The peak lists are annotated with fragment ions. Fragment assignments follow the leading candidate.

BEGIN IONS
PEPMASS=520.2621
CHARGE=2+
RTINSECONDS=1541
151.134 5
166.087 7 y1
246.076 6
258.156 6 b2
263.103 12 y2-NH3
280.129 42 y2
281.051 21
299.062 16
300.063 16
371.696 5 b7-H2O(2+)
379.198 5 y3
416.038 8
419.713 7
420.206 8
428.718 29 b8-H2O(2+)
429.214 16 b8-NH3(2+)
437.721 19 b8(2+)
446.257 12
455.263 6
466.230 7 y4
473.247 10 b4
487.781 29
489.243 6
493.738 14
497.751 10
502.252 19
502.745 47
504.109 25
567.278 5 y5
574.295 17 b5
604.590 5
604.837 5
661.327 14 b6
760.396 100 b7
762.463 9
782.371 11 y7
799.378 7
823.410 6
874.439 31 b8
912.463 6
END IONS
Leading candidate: TRSQTSVNF
Chance of being right: 99%
Molecular formula: C43H70N14O16; Calculated monoisotopic mass: 1038.5094 Da; Precursor error: +0.2 ppm; Matched intensity: 54%

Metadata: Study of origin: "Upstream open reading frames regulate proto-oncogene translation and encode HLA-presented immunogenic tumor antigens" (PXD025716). The sample analysed here came from Homo sapiens. The workflow contained no protease digestion step. Peptides were fragmented with CID.